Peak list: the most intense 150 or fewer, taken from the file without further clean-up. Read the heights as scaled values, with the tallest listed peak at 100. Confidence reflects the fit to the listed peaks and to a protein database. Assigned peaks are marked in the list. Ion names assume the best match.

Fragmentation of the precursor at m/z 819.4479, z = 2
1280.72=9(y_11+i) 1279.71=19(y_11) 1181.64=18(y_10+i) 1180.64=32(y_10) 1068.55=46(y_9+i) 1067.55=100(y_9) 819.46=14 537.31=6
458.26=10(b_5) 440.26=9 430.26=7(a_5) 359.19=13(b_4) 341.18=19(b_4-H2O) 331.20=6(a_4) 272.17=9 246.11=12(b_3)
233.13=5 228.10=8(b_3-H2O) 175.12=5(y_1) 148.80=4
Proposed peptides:
1. TGSIVLPYIMSSTLR - 0.90
PTMs: none | Mass error: -2.8 ppm | Explained intensity: 86% | Cleavages seen: 5 of 14 | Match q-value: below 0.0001 | From protein: Dedicator of cytokinesis protein 5 (DOCK5, Q9H7D0) | Location: 1654-1668

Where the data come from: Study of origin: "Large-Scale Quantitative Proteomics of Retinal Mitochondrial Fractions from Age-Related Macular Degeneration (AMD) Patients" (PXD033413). Organism(s): Homo sapiens. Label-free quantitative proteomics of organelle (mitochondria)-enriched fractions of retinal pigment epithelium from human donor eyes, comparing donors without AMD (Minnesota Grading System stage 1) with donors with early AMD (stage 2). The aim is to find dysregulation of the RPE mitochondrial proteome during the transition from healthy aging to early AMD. Conditions of this sample: material: retinal pigment epithelium, organelle-enriched fraction; clinical group: no AMD (Minnesota Grading System stage 1). The enzyme used for digestion was trypsin. Note that the instrument was Orbitrap Fusion Lumos.